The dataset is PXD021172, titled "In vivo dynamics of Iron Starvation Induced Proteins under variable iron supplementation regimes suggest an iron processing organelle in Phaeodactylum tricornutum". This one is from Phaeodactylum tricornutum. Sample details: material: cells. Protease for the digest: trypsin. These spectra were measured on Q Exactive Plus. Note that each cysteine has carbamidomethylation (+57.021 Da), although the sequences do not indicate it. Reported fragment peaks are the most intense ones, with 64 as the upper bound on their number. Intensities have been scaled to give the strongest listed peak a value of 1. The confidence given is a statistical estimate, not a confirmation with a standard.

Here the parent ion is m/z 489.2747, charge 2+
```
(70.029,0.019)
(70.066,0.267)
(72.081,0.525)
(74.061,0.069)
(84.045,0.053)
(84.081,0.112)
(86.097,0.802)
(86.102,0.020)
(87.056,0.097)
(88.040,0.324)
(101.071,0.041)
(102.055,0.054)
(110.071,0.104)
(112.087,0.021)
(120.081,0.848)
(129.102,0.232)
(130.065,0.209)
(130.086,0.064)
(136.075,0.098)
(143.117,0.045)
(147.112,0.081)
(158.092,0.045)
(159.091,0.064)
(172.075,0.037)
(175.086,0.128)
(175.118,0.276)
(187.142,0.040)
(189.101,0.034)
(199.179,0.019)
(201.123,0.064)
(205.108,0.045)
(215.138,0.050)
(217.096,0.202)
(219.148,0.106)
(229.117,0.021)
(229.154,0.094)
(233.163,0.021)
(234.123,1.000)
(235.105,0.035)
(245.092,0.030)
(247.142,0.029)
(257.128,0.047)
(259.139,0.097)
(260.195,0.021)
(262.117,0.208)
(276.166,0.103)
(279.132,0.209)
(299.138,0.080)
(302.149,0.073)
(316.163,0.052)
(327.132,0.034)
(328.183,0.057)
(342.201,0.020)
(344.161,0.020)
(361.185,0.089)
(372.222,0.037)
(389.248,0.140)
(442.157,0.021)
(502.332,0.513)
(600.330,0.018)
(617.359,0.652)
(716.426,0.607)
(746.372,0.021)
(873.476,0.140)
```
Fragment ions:
* 175.118 = y1
* 276.166 = y2
* 389.248 = y3
* 502.332 = y4
* 617.359 = y5
* 716.426 = y6
* 262.117 = b2
* 361.185 = b3
* 158.092 = y1-NH3
* 259.139 = y2-NH3
* 372.222 = y3-NH3
* 600.330 = y5-NH3
* 245.092 = b2-NH3
* 344.161 = b3-NH3
* 87.056 = a1
* 234.123 = a2
* 187.142 = internal-LT-CO
* 201.123 = internal-DL-CO
* 215.138 = internal-LT
* 219.148 = internal-FV-CO
* 229.117 = internal-DL
* 247.142 = internal-FV
* 328.183 = internal-VDL
* 342.201 = internal-DLL
* 72.081 = V immonium
* 74.061 = T immonium
* 86.097 = L/I immonium
* 88.040 = D immonium
* 112.087 = R-NH3 immonium
* 120.081 = F immonium
Peptide matches:
1. NFVDLLTR [99%]
Modified residues: none
Precursor error: +0.7 ppm
Explained intensity: 71%
Bond coverage: 6 of 7
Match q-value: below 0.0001
Protein match: PPIase cyclophilin-type domain-containing protein (PTTT1_LOCUS35098, A0A8J9X5N2)
Measured neutral mass: 976.535 Da